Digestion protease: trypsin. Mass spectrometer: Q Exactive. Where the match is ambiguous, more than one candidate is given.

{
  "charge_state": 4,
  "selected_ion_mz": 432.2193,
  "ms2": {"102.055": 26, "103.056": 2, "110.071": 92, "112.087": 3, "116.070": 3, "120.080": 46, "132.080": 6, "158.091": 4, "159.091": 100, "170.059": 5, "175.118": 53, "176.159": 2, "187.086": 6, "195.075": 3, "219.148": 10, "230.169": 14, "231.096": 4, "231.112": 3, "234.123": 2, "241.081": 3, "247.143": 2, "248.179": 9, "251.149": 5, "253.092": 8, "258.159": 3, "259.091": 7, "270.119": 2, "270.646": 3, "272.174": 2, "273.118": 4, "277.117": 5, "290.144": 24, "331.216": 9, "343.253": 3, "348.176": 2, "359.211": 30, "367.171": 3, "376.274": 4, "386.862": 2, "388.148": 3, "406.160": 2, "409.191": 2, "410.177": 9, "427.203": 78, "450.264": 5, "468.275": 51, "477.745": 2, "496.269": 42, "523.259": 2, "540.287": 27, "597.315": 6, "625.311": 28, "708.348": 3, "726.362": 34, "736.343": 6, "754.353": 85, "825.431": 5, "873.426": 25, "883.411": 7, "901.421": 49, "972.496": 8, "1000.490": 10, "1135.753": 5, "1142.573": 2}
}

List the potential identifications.
1. (+229.16)-EHEEFVWLHDR: 99%

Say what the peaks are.
175.118 y1, 290.144 y2, 427.203 y3, 540.287 y4, 270.646 y4^2, 726.362 y5, 825.431 y6, 972.496 y7, 359.211 b1, 496.269 b2, 625.311 b3, 754.353 b4, 901.421 b5, 1000.490 b6, 158.091 y1-17, 273.118 y2-17, 409.191 y3-18, 410.177 y3-17, 523.259 y4-17, 708.348 y5-18, 477.745 y7-18^2, 736.343 b4-18, 883.411 b5-18, 331.216 a1, 468.275 a2, 597.315 a3, 873.426 a5, 219.148 int(FV-28), 231.096 int(EE-28), 241.081 int(EE-18), 247.143 int(FV), 251.149 int(LH), 253.092 int(HD), 259.091 int(EE), 277.117 int(EF), 388.148 int(EEF-18), 406.160 int(EEF), 102.055 Imm-E, 110.071 Imm-H, 112.087 Imm-R-17, 120.080 Imm-F, 159.091 Imm-W, 230.169 tag ion, 103.056 Imm-E isotope

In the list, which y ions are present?
y1, y2, y3, y4, y5, y6 and y7.

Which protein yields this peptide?
Sorting nexin (NEMVEDRAFT_v1g161158, A7RP73), residues 57 to 67.

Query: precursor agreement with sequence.
Using the theoretical m/z of 432.2191, one obtains an error of +0.4 ppm.

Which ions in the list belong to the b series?
b1, b2, b3, b4, b5 and b6.